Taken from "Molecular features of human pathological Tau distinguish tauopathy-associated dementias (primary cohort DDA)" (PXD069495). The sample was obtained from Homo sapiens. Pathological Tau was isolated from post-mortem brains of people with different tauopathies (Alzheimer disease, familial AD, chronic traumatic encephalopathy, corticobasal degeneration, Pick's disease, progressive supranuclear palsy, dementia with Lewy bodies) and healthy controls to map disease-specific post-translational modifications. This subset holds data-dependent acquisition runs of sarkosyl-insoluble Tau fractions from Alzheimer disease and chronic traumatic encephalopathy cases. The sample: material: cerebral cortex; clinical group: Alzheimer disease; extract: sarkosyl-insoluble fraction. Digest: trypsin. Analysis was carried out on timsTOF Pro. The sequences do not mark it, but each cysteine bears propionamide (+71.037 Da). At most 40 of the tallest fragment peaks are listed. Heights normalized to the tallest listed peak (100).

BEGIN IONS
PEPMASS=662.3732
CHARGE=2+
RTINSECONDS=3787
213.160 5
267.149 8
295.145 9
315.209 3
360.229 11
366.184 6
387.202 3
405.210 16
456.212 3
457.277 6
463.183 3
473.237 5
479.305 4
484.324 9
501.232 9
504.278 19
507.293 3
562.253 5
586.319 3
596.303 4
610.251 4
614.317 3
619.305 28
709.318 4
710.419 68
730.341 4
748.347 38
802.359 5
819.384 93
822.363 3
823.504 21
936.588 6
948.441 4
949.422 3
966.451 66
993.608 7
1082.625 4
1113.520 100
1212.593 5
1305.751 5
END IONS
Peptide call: GADSGLLPEPVIR (confidence 0.90)
Chemical formula: C58H98N16O19; Matched intensity: 22%; Cleavages seen: 5 of 12; Taxon: Homo sapiens; Precursor neutral mass: 1322.732 Da
Assignments:
  710.419 y6
  823.504 y7
  501.232 b6
  484.324 y4
  993.608 y9
  936.588 y8
  473.237 a6
  596.303 b7-18
  586.319 a7
  614.317 b7